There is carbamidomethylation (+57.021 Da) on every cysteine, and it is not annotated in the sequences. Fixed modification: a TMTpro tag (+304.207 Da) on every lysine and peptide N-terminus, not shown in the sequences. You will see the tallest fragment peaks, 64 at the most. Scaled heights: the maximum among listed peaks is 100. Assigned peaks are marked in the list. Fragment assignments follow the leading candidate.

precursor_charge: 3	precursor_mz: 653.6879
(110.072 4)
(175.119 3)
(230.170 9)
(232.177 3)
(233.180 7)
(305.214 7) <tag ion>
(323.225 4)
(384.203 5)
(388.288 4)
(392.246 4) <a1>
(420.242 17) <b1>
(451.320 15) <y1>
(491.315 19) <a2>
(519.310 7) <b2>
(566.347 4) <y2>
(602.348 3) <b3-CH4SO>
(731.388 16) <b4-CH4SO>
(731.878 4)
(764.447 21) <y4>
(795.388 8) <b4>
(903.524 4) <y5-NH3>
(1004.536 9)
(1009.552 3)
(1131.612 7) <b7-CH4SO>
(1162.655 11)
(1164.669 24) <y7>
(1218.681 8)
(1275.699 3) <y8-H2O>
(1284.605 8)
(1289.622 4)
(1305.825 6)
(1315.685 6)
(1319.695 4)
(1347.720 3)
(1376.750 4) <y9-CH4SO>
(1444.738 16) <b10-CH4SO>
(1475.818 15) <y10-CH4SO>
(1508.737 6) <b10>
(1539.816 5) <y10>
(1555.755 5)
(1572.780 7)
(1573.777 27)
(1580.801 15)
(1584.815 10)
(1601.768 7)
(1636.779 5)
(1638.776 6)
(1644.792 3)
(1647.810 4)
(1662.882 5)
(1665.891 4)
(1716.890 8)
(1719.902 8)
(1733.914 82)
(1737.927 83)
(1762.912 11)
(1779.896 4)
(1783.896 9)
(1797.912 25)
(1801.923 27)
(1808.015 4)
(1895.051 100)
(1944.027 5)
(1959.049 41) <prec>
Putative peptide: DVM[Oxidation]EPFRPTDK
Confidence in the match: 99%
Mods: oxidation on M3
Matched intensity: 30%
Cleavages seen: 6 of 10
Species: Python bivittatus
Precursor neutral mass: 1958.042 Da

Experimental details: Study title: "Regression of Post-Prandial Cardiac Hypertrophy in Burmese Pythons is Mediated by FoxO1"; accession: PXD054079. The sample material stems from Python bivittatus. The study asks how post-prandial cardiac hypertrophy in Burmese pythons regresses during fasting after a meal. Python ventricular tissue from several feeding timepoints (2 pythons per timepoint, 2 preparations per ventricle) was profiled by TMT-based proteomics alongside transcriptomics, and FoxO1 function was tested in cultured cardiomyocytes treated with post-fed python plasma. Digestion: trypsin. These spectra were measured on Q Exactive HF-X. Processing: isotope clusters collapsed and converted to charge 1; other peaks left as measured.